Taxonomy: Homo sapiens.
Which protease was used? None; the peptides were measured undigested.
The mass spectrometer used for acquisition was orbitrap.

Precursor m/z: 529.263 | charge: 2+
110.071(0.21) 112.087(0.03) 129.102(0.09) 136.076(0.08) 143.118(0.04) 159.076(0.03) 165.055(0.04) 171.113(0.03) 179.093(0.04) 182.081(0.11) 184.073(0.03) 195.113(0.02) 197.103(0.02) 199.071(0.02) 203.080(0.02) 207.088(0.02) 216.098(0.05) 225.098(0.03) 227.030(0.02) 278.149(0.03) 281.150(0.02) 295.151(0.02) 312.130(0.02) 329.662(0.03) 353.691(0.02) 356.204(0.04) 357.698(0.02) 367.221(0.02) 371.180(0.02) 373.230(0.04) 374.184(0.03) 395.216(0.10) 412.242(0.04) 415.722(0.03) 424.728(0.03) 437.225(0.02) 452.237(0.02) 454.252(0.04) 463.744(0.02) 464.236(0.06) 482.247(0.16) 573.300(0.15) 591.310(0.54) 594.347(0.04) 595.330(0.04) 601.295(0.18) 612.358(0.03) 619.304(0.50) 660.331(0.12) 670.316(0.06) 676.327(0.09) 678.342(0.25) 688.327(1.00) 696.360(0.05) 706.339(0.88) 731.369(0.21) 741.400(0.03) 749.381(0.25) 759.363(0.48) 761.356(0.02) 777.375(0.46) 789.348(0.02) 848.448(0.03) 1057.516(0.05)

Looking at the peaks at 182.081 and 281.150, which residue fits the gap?
Gap 99.069: valine (V), residue mass 99.068.

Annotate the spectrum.
182.081: y1 +Y | 281.150: y2 +V | 395.216: b3 +RTH | 482.247: b4 +S | 619.304: b5 +H | 706.339: b6 +S | 777.375: b7 +A | 464.236: b4-H2O | 601.295: b5-H2O | 688.327: b6-H2O | 759.363: b7-H2O | 367.221: a3 | 454.252: a4 | 591.310: a5 | 678.342: a6 | 749.381: a7 | 1057.516: precursor | 143.118: internal AV-CO | 159.076: internal SA | 171.113: internal AV | 197.103: internal HS-CO | 207.088: internal HS-H2O | 225.098: internal HS | 312.130: internal SHS | 110.071: immonium H | 112.087: immonium R-NH3 | 136.076: immonium Y

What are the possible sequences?
  RTHSHSAVY (confidence 0.99)

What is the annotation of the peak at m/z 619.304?
That's b5 at m/z 619.304, in other words the first 5 residues (RTHSH), charge 1+.

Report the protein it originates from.
Serine palmitoyltransferase 2 (SPTLC2, O15270), residues 399 to 407.